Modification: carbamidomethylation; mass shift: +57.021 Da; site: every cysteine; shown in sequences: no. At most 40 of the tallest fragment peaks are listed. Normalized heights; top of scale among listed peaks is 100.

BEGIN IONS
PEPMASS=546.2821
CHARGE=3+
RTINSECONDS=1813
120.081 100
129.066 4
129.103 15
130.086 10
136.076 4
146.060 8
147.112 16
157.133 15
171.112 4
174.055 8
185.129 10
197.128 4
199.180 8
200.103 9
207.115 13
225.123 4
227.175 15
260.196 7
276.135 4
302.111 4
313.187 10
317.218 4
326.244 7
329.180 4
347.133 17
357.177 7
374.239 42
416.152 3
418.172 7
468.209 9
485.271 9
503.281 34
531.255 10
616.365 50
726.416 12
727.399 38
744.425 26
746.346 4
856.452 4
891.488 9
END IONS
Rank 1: IAQW[Dioxidation]QSFQLEGGLK
Est. probability: 90%
Mods: dioxidation on W4
Molecular formula: C74H113N19O23
Bond coverage: 11 of 13
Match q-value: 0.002
Protein match: Alpha-2-macroglobulin (A2M, P01023)
Location: 175-188
Measured neutral mass: 1635.824 Da
Stretches of unproven order: I1-A2, Q5-S6
Peak assignments: y1 at 147.11, y2 at 260.20, y3 at 317.22, y4 at 374.24, y5 at 503.28, y6 at 616.37, y7 at 744.43, y8 at 891.49, b2 at 185.13, b3 at 313.19, b4 at 531.26, b6 at 746.35, y1-H2O at 129.10, y1-NH3 at 130.09, y5-H2O at 485.27, y7-H2O at 726.42, y7-NH3 at 727.40, a2 at 157.13, int. GL at 171.11, int. AQ at 200.10, int. FQ at 276.14, int. QW[Dioxidation] at 347.13, int. LEGG at 357.18, int. AQW[Dioxidation] at 418.17, imm. F at 120.08

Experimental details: The sample material stems from Homo sapiens. Enzyme: trypsin. Mass spectrometer: Q Exactive HF. Fragmentation method: HCD.